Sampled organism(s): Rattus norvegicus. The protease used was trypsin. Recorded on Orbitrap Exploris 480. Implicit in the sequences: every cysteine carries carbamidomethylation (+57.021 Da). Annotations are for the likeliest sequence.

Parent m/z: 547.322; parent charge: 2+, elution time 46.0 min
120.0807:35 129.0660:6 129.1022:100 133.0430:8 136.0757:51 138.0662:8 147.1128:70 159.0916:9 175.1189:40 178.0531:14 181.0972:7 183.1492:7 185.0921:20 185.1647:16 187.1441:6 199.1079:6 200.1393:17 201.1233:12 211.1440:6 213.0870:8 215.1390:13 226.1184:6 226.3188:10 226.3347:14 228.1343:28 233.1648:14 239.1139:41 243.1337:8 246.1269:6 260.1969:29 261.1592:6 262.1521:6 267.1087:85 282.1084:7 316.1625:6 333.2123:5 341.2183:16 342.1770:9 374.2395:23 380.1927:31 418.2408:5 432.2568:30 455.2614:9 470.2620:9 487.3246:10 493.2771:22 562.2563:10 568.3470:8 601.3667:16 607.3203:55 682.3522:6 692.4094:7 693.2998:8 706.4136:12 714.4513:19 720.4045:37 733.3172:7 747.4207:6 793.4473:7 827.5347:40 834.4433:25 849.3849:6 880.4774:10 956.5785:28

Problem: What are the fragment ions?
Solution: 147.1128 y1; 260.1969 y2; 374.2395 y3; 487.3246 y4; 601.3667 y5; 714.4513 y6; 827.5347 y7; 956.5785 y8; 267.1087 b2; 380.1927 b3; 493.2771 b4; 607.3203 b5; 720.4045 b6; 834.4433 b7; 129.1022 y1-H2O; 239.1139 a2; 692.4094 a6; 200.1393 internal IN-CO; 215.1390 internal EI-CO; 228.1343 internal IN; 243.1337 internal EI; 341.2183 internal IIN; 342.1770 internal NIN; 455.2614 internal ININ; 470.2620 internal EIIN

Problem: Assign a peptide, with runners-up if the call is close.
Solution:
#1 HEIININLK [almost certain]

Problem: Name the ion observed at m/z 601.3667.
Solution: The annotation at m/z 601.3667 is y5, which stands for the last 5 residues (NINLK), charge 1+.

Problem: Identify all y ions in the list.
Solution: y1, y2, y3, y4, y5, y6, y7 and y8.

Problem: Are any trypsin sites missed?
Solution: Missed sites: 0.

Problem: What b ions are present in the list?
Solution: b2, b3, b4, b5, b6 and b7.